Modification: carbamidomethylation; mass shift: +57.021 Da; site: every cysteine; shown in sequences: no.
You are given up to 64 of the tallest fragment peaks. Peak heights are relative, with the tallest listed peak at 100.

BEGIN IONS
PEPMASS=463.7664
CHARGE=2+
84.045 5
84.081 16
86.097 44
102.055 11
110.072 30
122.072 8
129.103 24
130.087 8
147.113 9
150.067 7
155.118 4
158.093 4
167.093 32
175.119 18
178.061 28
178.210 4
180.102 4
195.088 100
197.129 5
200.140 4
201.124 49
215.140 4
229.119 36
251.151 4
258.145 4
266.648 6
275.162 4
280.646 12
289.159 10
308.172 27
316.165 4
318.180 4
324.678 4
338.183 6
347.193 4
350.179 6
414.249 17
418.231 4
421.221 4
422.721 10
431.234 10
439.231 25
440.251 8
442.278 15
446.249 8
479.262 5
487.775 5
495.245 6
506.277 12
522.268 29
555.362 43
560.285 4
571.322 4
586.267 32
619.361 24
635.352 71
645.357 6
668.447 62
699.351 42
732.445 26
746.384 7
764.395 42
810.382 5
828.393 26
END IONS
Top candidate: GHLLAM[Oxidation]LR - 0.99
Modifications: oxidation on M6
Error: +1.6 ppm
Backbone bonds with an ion: 4 of 7
Precursor neutral mass: 925.518 Da
Residues whose order the peaks leave open: G1-H2, A5-L7
Marked peaks:
86.10,immonium L/I
110.07,immonium H
158.09,y1-NH3+
167.09,a2+
175.12,y1+
195.09,b2+
308.17,b3+
442.28,y4-CH4SO+
506.28,y4+
555.36,y5-CH4SO+
619.36,y5+
668.45,y6-CH4SO+
732.45,y6+

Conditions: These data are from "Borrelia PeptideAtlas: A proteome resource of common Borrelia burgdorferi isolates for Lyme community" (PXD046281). Species: Borreliella burgdorferi. Sample conditions: run type: fraction series; strain: B31-5A4; extract: total proteome, high pH reversed-phase fractionation; fraction: fraction 14.